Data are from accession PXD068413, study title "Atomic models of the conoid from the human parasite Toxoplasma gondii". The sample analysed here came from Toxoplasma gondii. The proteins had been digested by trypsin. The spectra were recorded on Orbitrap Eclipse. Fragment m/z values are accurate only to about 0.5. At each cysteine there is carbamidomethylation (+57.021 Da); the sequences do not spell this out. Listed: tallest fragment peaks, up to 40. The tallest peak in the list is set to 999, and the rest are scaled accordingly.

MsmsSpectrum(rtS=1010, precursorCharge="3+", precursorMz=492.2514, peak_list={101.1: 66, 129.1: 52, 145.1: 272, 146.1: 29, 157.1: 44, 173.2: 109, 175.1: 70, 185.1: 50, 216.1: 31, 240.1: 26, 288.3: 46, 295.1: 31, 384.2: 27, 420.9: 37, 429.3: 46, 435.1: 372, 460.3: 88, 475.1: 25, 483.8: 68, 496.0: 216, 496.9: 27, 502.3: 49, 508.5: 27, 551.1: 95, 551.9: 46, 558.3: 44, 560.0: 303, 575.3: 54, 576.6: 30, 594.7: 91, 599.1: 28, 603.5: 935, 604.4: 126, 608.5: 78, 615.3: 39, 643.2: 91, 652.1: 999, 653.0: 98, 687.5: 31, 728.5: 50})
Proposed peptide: TAPSQASQEPFRR
Reliability: almost certain, 99%
Also possible: none found
Modifications: none | Formula: C62H99N21O21 | Calculated monoisotopic mass: 1473.7324 Da | Precursor error: -0.0 ppm | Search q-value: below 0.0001 | Protein: Kinesin motor domain-containing protein (TGME49_267370, S8EYX5) | Protein positions: 736-748 | Species: Toxoplasma gondii
Interpreted peaks: a2 145.1 | b2 173.2 | y1 175.1 | y4++ 288.3 | y11+++ 435.1 | y7++ or y3-H2O 460.3 | y8++ 496.0 | y9-H2O++ or y9-NH3++ 551.1 | y4-NH3 558.3 | y9++ 560.0 | y4 575.3 | y10-H2O++ or y10-NH3++ 594.7 | y10++ 603.5 | b7 643.2 | y11++ 652.1